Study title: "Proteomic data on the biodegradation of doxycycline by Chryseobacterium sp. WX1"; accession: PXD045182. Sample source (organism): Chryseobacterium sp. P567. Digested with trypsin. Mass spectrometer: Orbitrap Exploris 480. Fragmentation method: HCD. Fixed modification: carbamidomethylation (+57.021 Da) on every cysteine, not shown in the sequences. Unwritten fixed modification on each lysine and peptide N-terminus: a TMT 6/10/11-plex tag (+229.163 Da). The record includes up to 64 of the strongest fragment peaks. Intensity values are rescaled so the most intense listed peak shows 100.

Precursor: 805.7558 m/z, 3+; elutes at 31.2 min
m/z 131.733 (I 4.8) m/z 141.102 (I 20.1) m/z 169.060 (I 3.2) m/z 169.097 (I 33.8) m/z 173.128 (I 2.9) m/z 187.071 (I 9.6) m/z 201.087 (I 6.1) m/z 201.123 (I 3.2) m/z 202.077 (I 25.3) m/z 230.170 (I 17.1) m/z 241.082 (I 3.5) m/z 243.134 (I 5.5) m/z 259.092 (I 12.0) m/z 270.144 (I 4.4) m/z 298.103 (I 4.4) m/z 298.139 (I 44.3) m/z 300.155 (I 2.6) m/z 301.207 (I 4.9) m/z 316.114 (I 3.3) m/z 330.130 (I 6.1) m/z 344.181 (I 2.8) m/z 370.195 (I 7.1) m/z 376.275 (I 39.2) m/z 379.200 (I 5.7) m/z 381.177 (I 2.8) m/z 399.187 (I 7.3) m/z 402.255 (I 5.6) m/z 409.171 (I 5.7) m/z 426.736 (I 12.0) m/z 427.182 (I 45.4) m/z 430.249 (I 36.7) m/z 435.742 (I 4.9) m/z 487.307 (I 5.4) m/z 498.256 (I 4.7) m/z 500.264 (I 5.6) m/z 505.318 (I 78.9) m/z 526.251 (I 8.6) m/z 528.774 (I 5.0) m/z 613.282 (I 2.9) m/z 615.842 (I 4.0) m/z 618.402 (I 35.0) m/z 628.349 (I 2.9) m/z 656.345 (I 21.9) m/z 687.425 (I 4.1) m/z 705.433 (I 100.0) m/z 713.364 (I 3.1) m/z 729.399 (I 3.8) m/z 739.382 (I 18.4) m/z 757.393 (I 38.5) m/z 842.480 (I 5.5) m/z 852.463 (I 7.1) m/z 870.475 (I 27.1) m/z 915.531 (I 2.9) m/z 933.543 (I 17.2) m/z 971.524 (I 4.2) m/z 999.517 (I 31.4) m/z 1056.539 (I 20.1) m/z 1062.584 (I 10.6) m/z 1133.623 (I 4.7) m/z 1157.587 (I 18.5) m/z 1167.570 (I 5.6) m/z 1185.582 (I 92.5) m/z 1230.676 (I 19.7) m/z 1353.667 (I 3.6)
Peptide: AEPETLEGEPAEEVSIEK
Conf.: high
Formula: C99[13C]8H173N21[15N]2O39 | Precursor mass error: -0.6 ppm | Intensity explained: 90% | Backbone bonds with an ion: 15 of 17 | Stretches of unproven order: P3-E4, E13-V14
Peak annotations: 376.275 y(1), 505.318 y(2), 618.402 y(3), 705.433 y(4), 933.543 y(6), 1062.584 y(7), 1133.623 y(8), 1230.676 y(9), 615.842 y(9)²⁺, 301.207 b(1), 430.249 b(2), 656.345 b(4), 757.393 b(5), 870.475 b(6), 999.517 b(7), 1056.539 b(8), 1185.582 b(9), 1353.667 b(11), 487.307 y(2)-H2O, 687.425 y(4)-H2O, 915.531 y(6)-H2O, 739.382 b(5)-H2O, 852.463 b(6)-H2O, 1167.570 b(9)-H2O, 402.255 a(2), 628.349 a(4), 729.399 a(5), 842.480 a(6), 971.524 a(7), 1157.587 a(9), 141.102 internal PA-CO, 169.060 internal EG-H2O, 169.097 internal PA, 173.128 internal SI-CO, 187.071 internal EG, 201.087 internal AE, 201.123 internal SI, 241.082 internal EE-H2O, 243.134 internal LE, 259.092 internal EE, 298.103 internal EGE-H2O, 298.139 internal EPA, 300.155 internal LEG, 316.114 internal EGE, 330.130 internal AEE, 344.181 internal ETL, 427.182 internal EPAE, 526.251 internal PAEEV, 613.282 internal PAEEVS, 230.170 cleaved tag